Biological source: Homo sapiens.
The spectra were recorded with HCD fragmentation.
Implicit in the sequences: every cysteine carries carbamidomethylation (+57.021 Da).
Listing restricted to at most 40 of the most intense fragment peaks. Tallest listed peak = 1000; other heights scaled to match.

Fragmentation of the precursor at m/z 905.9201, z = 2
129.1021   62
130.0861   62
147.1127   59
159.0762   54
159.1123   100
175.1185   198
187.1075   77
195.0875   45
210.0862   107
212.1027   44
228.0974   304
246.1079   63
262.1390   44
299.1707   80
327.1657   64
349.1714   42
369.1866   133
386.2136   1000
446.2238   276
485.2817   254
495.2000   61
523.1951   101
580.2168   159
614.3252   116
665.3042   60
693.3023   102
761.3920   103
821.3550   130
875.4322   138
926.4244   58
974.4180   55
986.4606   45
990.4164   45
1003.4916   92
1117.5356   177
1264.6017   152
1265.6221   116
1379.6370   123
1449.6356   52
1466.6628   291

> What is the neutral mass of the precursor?
Neutral mass = 2 × (m/z − 1.00728) = 1809.826 Da.

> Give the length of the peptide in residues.
16 amino acid residues.

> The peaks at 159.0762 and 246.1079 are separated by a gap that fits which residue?
The step is 87.0317; serine (S) has residue mass 87.0320 and matches it.

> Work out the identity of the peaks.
{"175.12": "y1", "386.21": "y3", "485.28": "y4", "614.33": "y5", "761.39": "y6", "875.43": "y7", "1003.49": "y8", "1117.54": "y9", "1264.60": "y10", "1379.64": "y11", "1466.66": "y12", "159.08": "b2", "246.11": "b3", "369.19": "y3-NH3", "986.46": "y8-NH3", "1449.64": "y12-NH3", "228.10": "b3-H2O", "327.17": "b4-H2O", "159.11": "int SV-CO", "187.11": "int SV", "212.10": "int PN"}

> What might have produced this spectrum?
ASSVSDFNQNFEVPNR - 99%

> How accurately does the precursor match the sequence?
The error is -1.4 ppm, given a calculated m/z of 905.9214.